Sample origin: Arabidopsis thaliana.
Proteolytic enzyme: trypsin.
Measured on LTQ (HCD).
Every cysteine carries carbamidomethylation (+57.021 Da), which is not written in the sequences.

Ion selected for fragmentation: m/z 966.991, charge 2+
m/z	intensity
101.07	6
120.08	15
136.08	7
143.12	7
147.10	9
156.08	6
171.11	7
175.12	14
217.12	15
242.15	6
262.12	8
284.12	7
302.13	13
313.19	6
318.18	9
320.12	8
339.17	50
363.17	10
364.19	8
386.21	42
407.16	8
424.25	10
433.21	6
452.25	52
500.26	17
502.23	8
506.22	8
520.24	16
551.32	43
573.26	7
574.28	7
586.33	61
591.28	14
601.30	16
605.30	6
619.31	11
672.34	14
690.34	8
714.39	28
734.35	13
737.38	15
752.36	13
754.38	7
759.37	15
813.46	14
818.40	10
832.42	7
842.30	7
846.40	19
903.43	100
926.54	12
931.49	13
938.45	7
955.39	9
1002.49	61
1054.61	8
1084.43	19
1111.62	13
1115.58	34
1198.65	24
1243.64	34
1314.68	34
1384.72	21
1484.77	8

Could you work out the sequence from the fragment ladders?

Precursor (2+) at m/z 966.991: neutral mass 1931.967 Da.

Stepping through the y ions from the C-terminus, beginning from water plus a proton (19.018):
y1 175.12: +156.10 = R
y3 386.21: +211.09 = perhaps N + P (order unknown)
y4 500.26: +114.05 = N
y5 601.30: +101.04 = T
y6 672.34: +71.04 = A
y7 759.37: +87.03 = S
y8 846.40: +87.03 = S
y9 903.43: +57.03 = G
y10 1002.49: +99.06 = V
y11 1115.58: +113.09 = L/I
y12 1243.64: +128.06 = Q
y13 1314.68: +71.04 = A
y15 1484.77: +170.09 = perhaps A + V, or G + L/I (order unknown)
MH+ minus the last y ion: 448.20 = a stretch of undetermined residues

Here is the b series, read from the N-terminus and starting from a proton (1.007):
b? 302.13: +301.12 = perhaps D + W (order unknown)
b? 506.22: +204.09 = perhaps F + G (order unknown)
b? 619.31: +113.09 = L/I
b? 690.34: +71.03 = A
b? 818.40: +128.06 = Q
b? 931.49: +113.09 = L/I

Across the two ladders, b 302.13 to the complement of y 1484.77: 147.08 = F
Across the two ladders, b 506.22 to the complement of y 1484.77: 57.01 = G

What the steps support is [301.12]FGLAQLVGSSATN[211.09]R; they leave the rest open. Read L as L or I.

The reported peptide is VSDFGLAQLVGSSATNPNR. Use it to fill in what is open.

301.12 Da is VSD, whose residues add up to 301.127.
211.09 Da is PN, whose residues add up to 211.096.
Peptide mass: 1931.970 Da (calculated).

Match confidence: 99%
Marked peaks:
903.43: y(9)
1002.49: y(10)
386.21: y(3)
1115.58: y(11)
1314.68: y(13)
1243.64: y(12)
714.39: y(14)++
846.40: y(8)
500.26: y(4)
601.30: y(5)
759.37: y(7)
120.08: imm(F)
672.34: y(6)
175.12: y(1)
931.49: b(9)
302.13: b(3)
619.31: b(6)
818.40: b(8)
318.18: int(FGL)
506.22: b(5)
407.16: int(SDFG)
1484.77: y(15)
690.34: b(7)
320.12: int(DFG)
171.11: int(GL)
284.12: b(3)-H2O
143.12: int(GL-CO)
433.21: int(DFGL)
242.15: int(QL)
101.07: imm(Q)
313.19: int(LAQ)